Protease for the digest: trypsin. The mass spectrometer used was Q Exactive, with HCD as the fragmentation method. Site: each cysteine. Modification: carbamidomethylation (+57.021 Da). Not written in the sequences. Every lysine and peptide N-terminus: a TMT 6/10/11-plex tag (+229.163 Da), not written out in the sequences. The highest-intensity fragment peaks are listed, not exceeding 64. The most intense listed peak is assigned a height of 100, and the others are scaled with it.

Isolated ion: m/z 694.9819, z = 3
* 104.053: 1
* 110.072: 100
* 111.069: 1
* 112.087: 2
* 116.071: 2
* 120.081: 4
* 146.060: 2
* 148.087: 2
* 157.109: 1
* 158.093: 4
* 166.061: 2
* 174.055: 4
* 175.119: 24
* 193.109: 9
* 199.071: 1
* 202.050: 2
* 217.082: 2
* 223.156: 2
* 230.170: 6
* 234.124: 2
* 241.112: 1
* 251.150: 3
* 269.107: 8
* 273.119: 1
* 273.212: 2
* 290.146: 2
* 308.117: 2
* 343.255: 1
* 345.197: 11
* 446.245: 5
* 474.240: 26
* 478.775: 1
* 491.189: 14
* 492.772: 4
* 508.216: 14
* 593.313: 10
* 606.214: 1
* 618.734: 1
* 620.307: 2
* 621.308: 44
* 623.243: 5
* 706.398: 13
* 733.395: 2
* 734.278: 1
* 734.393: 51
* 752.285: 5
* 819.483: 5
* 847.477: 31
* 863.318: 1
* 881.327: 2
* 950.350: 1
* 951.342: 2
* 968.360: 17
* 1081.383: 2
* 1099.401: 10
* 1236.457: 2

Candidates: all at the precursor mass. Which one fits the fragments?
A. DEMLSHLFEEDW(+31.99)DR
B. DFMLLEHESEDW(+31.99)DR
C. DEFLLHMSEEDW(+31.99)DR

Select C (DEFLLHMSEEDW(+31.99)DR).

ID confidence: good
Peak labels: 104.053 -> Imm-M, 110.072 -> Imm-H, 112.087 -> Imm-R-NH3, 120.081 -> Imm-F, 157.109 -> y1-H2O, 158.093 -> y1-NH3, 175.119 -> y1, 199.071 -> int SE-H2O, 217.082 -> int SE, 223.156 -> int LH-CO, 230.170 -> intact tag, 241.112 -> int HM-CO, 251.150 -> int LH, 269.107 -> int HM, 273.119 -> y2-NH3, 290.146 -> y2, 345.197 -> b1, 446.245 -> a2, 474.240 -> b2, 491.189 -> y3-NH3, 492.772 -> b6++, 508.216 -> y3, 593.313 -> a3, 606.214 -> y4-NH3, 618.734 -> y9++, 621.308 -> b3, 623.243 -> y4, 706.398 -> a4, 734.278 -> y5-H2O, 734.393 -> b4, 752.285 -> y5, 819.483 -> a5, 847.477 -> b5, 863.318 -> y6-H2O, 881.327 -> y6, 950.350 -> y7-H2O, 951.342 -> y7-NH3, 968.360 -> y7, 1081.383 -> y8-H2O, 1099.401 -> y8, 1236.457 -> y9